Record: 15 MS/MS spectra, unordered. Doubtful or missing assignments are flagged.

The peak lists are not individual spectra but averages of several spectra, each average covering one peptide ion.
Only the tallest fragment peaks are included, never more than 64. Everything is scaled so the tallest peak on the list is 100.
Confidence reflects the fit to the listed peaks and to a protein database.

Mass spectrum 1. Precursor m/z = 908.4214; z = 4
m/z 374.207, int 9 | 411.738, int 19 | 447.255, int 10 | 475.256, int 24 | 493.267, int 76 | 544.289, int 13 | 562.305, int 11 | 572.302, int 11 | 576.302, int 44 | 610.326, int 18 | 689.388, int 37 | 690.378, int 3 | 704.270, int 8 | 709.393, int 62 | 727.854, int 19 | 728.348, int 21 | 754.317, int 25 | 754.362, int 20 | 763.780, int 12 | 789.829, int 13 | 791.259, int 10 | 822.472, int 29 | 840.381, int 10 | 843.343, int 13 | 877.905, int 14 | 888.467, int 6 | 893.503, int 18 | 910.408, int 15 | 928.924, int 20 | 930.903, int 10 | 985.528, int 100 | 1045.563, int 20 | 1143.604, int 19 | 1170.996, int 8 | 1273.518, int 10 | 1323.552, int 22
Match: RPSAPTVIAETDDTANDTN(+0.98)GEDSEGTPAQLTTAQR
Confidence in the match: 80%
Could also be: RPSAPTVIAETDDTAN(+0.98)DTNGEDSEGTPAQLTTAQR, 10%
Same sequence; the site is what is uncertain.
Assignments (top candidate):
374.207,y3
475.256,y4
576.302,y5
689.388,y6
888.467,y8
985.528,y9
493.267,y9(2+)
1143.604,y11
572.302,y11(2+)
610.326,b6
709.393,b7
822.472,b8
411.738,b8(2+)
893.503,b9
447.255,b9(2+)
562.305,b11(2+)
727.854,b14(2+)
877.905,b17(2+)
1323.552,b26(2+)
754.362,b15-H2O(2+)
1170.996,b23-H2O(2+)
728.348,b14(2+)+i

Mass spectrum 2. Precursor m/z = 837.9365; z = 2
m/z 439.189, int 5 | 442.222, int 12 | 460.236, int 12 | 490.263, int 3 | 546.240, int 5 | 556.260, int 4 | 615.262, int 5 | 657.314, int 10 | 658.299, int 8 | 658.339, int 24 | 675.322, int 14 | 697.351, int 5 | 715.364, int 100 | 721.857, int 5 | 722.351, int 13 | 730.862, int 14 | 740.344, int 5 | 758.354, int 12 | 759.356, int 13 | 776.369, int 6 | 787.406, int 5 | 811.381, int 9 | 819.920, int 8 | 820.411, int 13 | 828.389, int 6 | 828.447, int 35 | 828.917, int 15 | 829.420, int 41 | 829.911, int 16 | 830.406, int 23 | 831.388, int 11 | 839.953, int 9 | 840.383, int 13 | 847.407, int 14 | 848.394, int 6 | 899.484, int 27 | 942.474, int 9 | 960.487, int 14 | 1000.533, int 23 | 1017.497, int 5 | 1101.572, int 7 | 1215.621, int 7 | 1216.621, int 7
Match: TLSSANTTAIGPASAGGAK
Confidence in the match: 99%
Could also be: -
Assignments:
490.263,y6
658.339,y8
715.364,y9
828.447,y10
899.484,y11
1000.533,y12
1101.572,y13
1215.621,y14
730.862,y17(2+)
787.406,y18(2+)
460.236,b5
675.322,b7
776.369,b8
847.407,b9
960.487,b10
1017.497,b11
697.351,y9-H2O
721.857,y17-H2O(2+)
722.351,y17-NH3(2+)
442.222,b5-H2O
556.260,b6-H2O
657.314,b7-H2O
658.299,b7-NH3
758.354,b8-H2O
942.474,b10-H2O
828.917,precursor-H2O(2+)
829.420,precursor-NH3(2+)
829.911,precursor-NH3(2+)+i
830.406,precursor-NH3(2+)+2i
1216.621,y14+i

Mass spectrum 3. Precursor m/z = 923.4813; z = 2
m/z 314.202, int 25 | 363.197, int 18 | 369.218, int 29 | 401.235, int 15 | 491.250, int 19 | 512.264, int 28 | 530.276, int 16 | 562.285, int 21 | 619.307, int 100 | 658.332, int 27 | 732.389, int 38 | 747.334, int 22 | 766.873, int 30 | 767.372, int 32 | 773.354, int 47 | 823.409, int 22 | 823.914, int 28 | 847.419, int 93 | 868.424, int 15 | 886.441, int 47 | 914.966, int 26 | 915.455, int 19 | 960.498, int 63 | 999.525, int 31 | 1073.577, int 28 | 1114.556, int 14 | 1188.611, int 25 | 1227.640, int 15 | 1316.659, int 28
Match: SLISEGADIIDIGAQSTR
Confidence in the match: 99%
Could also be: -
Assignments:
363.197,y3
491.250,y4
562.285,y5
619.307,y6
732.389,y7
847.419,y8
960.498,y9
1073.577,y10
1188.611,y11
1316.659,y13
766.873,y15(2+)
823.409,y16(2+)
314.202,b3
401.235,b4
530.276,b5
658.332,b7
773.354,b8
886.441,b9
999.525,b10
1114.556,b11
1227.640,b12
512.264,b5-H2O
868.424,b9-H2O
914.966,precursor-NH3(2+)
767.372,y15(2+)+i
823.914,y16(2+)+i
915.455,precursor-NH3(2+)+i

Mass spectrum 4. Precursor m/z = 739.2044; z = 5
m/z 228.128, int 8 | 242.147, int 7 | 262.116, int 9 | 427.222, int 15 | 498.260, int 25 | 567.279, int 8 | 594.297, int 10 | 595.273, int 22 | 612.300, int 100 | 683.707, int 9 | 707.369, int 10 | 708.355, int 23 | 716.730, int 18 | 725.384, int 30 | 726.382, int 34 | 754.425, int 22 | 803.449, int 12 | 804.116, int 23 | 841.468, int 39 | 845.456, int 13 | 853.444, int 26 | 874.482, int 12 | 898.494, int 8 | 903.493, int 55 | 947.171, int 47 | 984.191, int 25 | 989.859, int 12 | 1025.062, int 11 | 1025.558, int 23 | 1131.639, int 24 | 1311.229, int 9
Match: QIQQNIQMSVNFLVSLLKKNWQNVRC(+57.02)LYVK
Confidence in the match: 90%
Could also be: -
Assignments:
1025.062,y16(2+)
683.707,y16(3+)
716.730,y17(3+)
754.425,y18(3+)
803.449,y19(3+)
841.468,y20(3+)
1311.229,y21(2+)
874.482,y21(3+)
903.493,y22(3+)
947.171,y23(3+)
989.859,y24(3+)
242.147,b2
498.260,b4
612.300,b5
725.384,b6
853.444,b7
594.297,b5-H2O
595.273,b5-NH3
707.369,b6-H2O
708.355,b6-NH3
228.128,internal NI
262.116,internal NF
1025.558,y16(2+)+i

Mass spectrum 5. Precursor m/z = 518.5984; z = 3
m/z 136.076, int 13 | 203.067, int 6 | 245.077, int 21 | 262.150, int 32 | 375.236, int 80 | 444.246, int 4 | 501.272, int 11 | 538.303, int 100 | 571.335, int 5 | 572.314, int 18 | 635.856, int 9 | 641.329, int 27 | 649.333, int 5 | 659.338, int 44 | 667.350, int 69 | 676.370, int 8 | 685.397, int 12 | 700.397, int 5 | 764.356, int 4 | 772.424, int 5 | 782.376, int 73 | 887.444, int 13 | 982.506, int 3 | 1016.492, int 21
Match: SDGKLASLDEYISR
Confidence in the match: 99%
Could also be: -
Assignments:
262.150,y2
375.236,y3
538.303,y4
667.350,y5
782.376,y6
982.506,y8
676.370,y12(2+)
203.067,b2
501.272,b5
572.314,b6
659.338,b7
772.424,b8
887.444,b9
1016.492,b10
649.333,y5-H2O
764.356,y6-H2O
641.329,b7-H2O
245.077,internal DE
136.076,Y immonium

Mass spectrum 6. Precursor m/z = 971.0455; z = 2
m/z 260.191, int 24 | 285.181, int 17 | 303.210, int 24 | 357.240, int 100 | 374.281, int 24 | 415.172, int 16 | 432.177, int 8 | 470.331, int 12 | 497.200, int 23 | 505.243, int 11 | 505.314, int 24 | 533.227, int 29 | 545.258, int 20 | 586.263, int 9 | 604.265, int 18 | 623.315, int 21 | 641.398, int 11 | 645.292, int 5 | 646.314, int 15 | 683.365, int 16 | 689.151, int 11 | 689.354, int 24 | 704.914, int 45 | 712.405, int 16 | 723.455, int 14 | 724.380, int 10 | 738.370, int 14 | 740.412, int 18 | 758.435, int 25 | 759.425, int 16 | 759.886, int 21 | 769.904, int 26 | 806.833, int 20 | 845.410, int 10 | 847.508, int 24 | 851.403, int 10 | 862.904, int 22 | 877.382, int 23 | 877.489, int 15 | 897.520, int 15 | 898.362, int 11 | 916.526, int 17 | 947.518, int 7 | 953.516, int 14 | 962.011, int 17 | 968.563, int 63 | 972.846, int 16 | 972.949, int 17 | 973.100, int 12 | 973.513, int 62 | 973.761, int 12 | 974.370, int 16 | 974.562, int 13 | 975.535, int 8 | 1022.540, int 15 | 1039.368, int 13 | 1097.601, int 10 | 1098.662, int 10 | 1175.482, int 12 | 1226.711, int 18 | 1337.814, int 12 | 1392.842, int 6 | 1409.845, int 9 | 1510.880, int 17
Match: SC(+57.02)LATALQKPLNSSIPLK
Confidence in the match: 99%
Could also be: -
Assignments:
260.191,y2
357.240,y3
470.331,y4
758.435,y7
968.563,y9
1337.814,y12
704.914,y13(2+)
847.508,y16(2+)
432.177,b4
533.227,b5
604.265,b6
845.410,b8
973.513,b9
740.412,y7-H2O
586.263,b6-H2O
505.243,a5
962.011,precursor-H2O(2+)
759.425,y7+i

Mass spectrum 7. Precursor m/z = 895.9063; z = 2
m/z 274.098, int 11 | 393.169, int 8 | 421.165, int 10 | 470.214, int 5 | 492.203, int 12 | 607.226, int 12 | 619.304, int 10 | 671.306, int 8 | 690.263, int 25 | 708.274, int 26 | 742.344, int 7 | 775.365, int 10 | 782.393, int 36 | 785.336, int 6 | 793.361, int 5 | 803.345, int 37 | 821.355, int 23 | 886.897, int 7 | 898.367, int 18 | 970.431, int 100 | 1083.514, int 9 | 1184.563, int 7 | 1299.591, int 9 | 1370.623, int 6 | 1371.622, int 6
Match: SDAFADTIPMASHPSPF
Confidence in the match: 99%
Could also be: -
Assignments:
671.306,y6
742.344,y7
970.431,y9
1083.514,y10
1184.563,y11
1299.591,y12
1370.623,y13
274.098,b3
421.165,b4
492.203,b5
607.226,b6
708.274,b7
821.355,b8
690.263,b7-H2O
803.345,b8-H2O
393.169,a4
793.361,a8
886.897,precursor-H2O(2+)
1371.622,y13+i

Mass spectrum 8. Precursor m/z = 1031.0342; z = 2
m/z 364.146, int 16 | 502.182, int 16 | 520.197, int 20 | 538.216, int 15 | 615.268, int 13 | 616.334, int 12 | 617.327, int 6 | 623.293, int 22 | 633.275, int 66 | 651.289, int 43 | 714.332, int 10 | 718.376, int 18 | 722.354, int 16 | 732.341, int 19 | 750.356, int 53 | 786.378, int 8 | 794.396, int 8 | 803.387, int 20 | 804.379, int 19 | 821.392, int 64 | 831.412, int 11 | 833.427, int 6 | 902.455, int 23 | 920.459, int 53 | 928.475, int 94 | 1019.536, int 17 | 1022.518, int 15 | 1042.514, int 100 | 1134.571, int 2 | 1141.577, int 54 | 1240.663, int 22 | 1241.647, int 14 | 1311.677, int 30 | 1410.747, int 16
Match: SFESSLVAVVNPNTQALER
Confidence in the match: 99%
Could also be: -
Assignments:
616.334,y5
831.412,y7
928.475,y8
1042.514,y9
1141.577,y10
1240.663,y11
1311.677,y12
1410.747,y13
364.146,b3
538.216,b5
651.289,b6
750.356,b7
821.392,b8
920.459,b9
1019.536,b10
520.197,b5-H2O
633.275,b6-H2O
732.341,b7-H2O
803.387,b8-H2O
902.455,b9-H2O
623.293,a6
722.354,a7
1022.518,precursor-NH3(2+)
617.327,y5+i
804.379,b8-H2O+i
1241.647,y11+i

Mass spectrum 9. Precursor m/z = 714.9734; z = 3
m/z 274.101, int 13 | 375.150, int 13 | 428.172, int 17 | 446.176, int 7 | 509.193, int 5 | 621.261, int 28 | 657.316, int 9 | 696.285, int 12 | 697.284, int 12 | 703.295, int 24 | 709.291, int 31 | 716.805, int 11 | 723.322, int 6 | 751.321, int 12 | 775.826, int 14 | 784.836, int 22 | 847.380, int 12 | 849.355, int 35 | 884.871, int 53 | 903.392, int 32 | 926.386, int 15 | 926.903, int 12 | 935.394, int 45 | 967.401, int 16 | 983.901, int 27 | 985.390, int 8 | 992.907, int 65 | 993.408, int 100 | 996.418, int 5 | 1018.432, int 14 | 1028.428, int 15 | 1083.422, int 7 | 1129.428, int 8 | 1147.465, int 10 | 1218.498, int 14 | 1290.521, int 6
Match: SADTAEAAHAAEN(+0.98)GPQDTEEK
Confidence in the match: 98%
Could also be: -
Assignments:
621.261,y5
903.392,y8
1018.432,y9
1147.465,y10
1218.498,y11
784.836,y15(2+)
849.355,y16(2+)
884.871,y17(2+)
935.394,y18(2+)
992.907,y19(2+)
1028.428,y20(2+)
274.101,b3
375.150,b4
446.176,b5
996.418,b11
775.826,y15-H2O(2+)
926.386,y18-H2O(2+)
983.901,y19-H2O(2+)
428.172,b5-H2O
709.291,precursor-NH3(3+)
926.903,y18-H2O(2+)+i
993.408,y19(2+)+i

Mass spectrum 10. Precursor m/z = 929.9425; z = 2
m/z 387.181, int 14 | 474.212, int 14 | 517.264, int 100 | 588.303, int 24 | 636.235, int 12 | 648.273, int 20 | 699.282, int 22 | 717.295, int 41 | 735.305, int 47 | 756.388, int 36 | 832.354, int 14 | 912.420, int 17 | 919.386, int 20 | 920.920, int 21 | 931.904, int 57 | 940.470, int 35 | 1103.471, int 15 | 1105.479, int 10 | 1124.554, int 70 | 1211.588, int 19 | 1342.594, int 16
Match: TADVSSSSPSPSPAAPSTGR
Confidence in the match: 90%
Could also be: -
Assignments:
517.264,y5
588.303,y6
756.388,y8
940.470,y10
1124.554,y12
1211.588,y13
387.181,b4
474.212,b5
648.273,b7
735.305,b8
832.354,b9
919.386,b10
1103.471,b12
1342.594,b15
717.295,b8-H2O
920.920,precursor-H2O(2+)

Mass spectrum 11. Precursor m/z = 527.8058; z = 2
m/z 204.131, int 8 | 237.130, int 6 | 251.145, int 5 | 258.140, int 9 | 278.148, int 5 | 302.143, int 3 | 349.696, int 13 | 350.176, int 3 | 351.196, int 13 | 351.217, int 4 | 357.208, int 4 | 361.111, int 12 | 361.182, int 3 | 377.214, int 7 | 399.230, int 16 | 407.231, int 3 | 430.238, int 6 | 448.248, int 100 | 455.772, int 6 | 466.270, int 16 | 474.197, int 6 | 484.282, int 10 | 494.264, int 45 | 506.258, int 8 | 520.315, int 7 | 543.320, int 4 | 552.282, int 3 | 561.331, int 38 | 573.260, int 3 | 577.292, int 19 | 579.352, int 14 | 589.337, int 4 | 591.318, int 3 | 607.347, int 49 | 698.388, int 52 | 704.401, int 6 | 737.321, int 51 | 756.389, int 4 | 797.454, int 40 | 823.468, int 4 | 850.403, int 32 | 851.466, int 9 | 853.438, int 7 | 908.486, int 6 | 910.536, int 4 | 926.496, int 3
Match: SGIVHIPFGK
Confidence in the match: 99%
Could also be: -
Assignments:
204.131,y2
351.196,y3
448.248,y4
561.331,y5
698.388,y6
349.696,y6(2+)
797.454,y7
399.230,y7(2+)
910.536,y8
455.772,y8(2+)
484.282,y9(2+)
258.140,b3
357.208,b4
494.264,b5
607.347,b6
704.401,b7
851.466,b8
908.486,b9
430.238,y4-H2O
589.337,b6-H2O
466.270,a5
579.352,a6
823.468,a8
237.130,internal VH
251.145,internal HI
302.143,internal PFG
407.231,internal GIVH

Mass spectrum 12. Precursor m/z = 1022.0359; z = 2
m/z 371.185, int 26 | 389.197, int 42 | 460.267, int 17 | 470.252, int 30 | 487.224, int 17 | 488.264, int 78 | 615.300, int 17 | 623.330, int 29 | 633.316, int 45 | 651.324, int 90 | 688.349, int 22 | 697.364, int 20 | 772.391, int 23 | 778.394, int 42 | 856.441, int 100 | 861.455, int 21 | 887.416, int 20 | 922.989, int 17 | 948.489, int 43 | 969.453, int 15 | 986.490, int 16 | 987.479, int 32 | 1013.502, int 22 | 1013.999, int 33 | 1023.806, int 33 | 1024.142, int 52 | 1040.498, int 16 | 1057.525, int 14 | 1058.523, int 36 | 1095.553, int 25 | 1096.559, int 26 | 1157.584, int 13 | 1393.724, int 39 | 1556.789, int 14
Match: STSLVYPSLFSPLTSSQTK
Confidence in the match: 90%
Could also be: -
Assignments:
861.455,y8
778.394,y14(2+)
389.197,b4
488.264,b5
651.324,b6
948.489,b9
1095.553,b10
688.349,y13-NH3(2+)
371.185,b4-H2O
470.252,b5-H2O
633.316,b6-H2O
460.267,a5
623.330,a6
1013.502,precursor-NH3(2+)
1013.999,precursor-NH3(2+)+i
1096.559,b10+i

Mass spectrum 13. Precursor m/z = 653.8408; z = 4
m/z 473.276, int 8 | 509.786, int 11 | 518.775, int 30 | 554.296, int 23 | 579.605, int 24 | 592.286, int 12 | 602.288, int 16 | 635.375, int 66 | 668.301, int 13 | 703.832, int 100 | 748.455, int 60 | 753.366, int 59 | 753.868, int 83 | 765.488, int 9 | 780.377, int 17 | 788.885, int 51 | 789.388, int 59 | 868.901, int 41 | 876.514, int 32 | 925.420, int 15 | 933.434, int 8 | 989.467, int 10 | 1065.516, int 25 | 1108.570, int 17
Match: TLLHGLLQC(+57.02)AVGFHHLFNQNHR
Confidence in the match: 90%
Could also be: -
Assignments:
1065.516,y8
703.832,y11(2+)
753.366,y12(2+)
788.885,y13(2+)
868.901,y14(2+)
579.605,y14(3+)
989.467,y16(2+)
635.375,b6
748.455,b7
876.514,b8
518.775,b9(2+)
554.296,b10(2+)
780.377,y13-NH3(2+)
753.868,y12(2+)+i
789.388,y13(2+)+i

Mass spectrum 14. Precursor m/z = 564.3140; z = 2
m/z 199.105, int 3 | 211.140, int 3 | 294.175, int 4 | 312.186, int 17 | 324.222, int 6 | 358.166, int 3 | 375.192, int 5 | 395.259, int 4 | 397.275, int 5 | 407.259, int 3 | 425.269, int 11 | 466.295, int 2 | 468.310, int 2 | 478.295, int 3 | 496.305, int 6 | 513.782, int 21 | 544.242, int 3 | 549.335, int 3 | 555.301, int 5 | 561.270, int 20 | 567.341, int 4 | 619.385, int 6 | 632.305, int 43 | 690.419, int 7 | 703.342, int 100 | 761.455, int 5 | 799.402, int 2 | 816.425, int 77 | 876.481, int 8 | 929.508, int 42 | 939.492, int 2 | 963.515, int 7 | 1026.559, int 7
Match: TPLLAAWAER
Confidence in the match: 99%
Could also be: -
Assignments:
375.192,y3
561.270,y4
632.305,y5
703.342,y6
816.425,y7
929.508,y8
1026.559,y9
513.782,y9(2+)
199.105,b2
312.186,b3
425.269,b4
496.305,b5
567.341,b6
358.166,y3-NH3
544.242,y4-NH3
799.402,y7-NH3
294.175,b3-H2O
407.259,b4-H2O
478.295,b5-H2O
549.335,b6-H2O
397.275,a4
468.310,a5
555.301,precursor-H2O(2+)
211.140,internal PL
324.222,internal PLL
395.259,internal PLLA
466.295,internal PLLAA

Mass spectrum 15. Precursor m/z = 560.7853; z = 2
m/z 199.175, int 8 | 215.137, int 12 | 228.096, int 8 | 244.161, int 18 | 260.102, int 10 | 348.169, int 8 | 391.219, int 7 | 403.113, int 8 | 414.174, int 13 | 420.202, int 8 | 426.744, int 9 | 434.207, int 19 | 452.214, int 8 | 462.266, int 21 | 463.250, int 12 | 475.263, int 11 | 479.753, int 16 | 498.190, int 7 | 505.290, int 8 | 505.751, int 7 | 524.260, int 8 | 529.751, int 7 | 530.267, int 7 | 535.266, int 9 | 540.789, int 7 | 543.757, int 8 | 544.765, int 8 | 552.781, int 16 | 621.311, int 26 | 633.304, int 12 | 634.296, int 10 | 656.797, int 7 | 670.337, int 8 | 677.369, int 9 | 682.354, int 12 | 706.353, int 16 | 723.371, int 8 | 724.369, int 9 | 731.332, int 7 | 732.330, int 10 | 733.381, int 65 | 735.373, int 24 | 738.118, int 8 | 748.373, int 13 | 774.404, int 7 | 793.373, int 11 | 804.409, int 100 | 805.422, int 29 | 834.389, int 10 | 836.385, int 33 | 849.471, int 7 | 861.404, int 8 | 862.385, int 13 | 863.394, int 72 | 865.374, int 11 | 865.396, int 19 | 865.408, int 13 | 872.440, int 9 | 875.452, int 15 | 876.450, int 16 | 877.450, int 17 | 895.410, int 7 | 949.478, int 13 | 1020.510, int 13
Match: SGTAAGDVAFPK
Confidence in the match: 99%
Could also be: -
Assignments:
244.161,y2
391.219,y3
462.266,y4
733.381,y7
804.409,y8
875.452,y9
479.753,y10-H2O(2+)
228.096,b3-H2O
805.422,y8+i
876.450,y9+i
877.450,y9+2i

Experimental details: Species sampled: Zea mays. The data were collected using CID fragmentation.